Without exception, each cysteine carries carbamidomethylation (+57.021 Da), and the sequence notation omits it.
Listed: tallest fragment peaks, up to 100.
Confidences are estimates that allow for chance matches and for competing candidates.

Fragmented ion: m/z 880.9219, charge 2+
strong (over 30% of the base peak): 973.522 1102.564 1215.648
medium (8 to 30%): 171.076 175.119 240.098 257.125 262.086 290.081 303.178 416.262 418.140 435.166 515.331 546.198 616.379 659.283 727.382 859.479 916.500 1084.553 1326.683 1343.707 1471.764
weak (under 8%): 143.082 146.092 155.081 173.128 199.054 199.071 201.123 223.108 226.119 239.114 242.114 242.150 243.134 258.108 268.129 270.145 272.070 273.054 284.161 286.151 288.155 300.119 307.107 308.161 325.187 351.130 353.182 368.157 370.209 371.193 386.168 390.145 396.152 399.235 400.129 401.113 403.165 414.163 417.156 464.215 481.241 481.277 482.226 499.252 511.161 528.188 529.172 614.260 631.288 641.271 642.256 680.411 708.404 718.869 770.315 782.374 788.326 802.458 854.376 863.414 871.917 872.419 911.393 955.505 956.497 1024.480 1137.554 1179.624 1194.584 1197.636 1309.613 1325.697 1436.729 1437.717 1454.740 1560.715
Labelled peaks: 173.128 internal TV-CO; 175.119 y1; 201.123 internal TV; 240.098 internal EQ-H2O; 242.150 internal QL; 243.134 internal LE; 257.125 internal QQ; 258.108 internal EQ; 262.086 a2; 272.070 b2-H2O; 286.151 y2-NH3; 290.081 b2; 303.178 y2; 353.182 internal QLE-H2O; 368.157 internal EQQ-H2O; 370.209 internal QQL; 371.193 internal QLE; 386.168 internal EQQ; 390.145 a3; 399.235 y3-NH3; 400.129 b3-H2O; 401.113 b3-NH3; 416.262 y3; 418.140 b3; 499.252 internal EQQL; 515.331 y4; 528.188 b4-H2O; 529.172 b4-NH3; 546.198 b4; 616.379 y5; 631.288 a5; 641.271 b5-H2O; 642.256 b5-NH3; 659.283 b5; 727.382 y13-H2O 2+; 770.315 b6-H2O; 788.326 b6; 802.458 y6; 859.479 y7; 871.917 precursor-H2O 2+; 872.419 precursor-NH3 2+; 916.500 y8; 955.505 y9-H2O; 956.497 y9-NH3; 973.522 y9; 1084.553 y10-H2O; 1102.564 y10; 1197.636 y11-H2O; 1215.648 y11; 1325.697 y12-H2O; 1326.683 y12-NH3; 1343.707 y12; 1454.740 y13-NH3; 1471.764 y13
Peptide: CEQQLEGGGWTVIQR (very high, 99%)
Molecular formula: C74H117N23O25S
Mass error: -1.1 ppm
Bond coverage: 13 of 14
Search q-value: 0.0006
From protein: Angiopoietin-related protein 6 (ANGPTL6, Q8NI99)
Observed mass: 1759.829 Da
Termini: one end was not made by the enzyme

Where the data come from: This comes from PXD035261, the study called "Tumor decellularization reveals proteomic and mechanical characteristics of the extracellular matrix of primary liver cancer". The sample was prepared from Homo sapiens. The peptides result from digestion with trypsin. Note that the data were acquired on Orbitrap Fusion Lumos with HCD fragmentation.